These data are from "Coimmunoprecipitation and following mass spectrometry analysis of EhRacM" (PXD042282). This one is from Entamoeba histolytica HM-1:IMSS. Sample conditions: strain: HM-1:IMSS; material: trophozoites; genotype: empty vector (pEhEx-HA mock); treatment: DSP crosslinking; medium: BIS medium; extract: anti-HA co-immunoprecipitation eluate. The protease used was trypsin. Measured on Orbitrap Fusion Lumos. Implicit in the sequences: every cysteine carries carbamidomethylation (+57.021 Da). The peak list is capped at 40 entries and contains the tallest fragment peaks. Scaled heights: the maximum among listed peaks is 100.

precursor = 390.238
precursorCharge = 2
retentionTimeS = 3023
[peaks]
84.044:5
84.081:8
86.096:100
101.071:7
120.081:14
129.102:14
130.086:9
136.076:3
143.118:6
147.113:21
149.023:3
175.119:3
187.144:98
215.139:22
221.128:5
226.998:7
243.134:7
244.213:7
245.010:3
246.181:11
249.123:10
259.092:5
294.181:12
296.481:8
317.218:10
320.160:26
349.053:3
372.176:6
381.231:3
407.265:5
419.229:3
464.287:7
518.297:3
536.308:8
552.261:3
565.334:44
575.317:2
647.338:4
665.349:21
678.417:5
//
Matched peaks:
- 84.081: imm(K-NH3)
- 86.096: imm(L/I)
- 120.081: imm(F)
- 129.102: y1-H2O+
- 130.086: y1-NH3+
- 147.113: y1+
- 187.144: a2+
- 215.139: b2+
- 221.128: int TF-CO
- 246.181: y2+
- 249.123: int TF
- 317.218: y3+
- 320.160: int TFA
- 381.231: prec-H2O++
- 419.229: int TFAV
- 464.287: y4+
- 565.334: y5+
- 678.417: y6+
Likeliest peptide: TLTFAVK [0.99]
Formula: C37H62N8O10; Theoretical neutral mass: 778.4589 Da; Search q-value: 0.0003; Source protein: methionine--tRNA ligase (EHI_079860, C4M2K7); Location: 406-412; Observed mass: 778.461 Da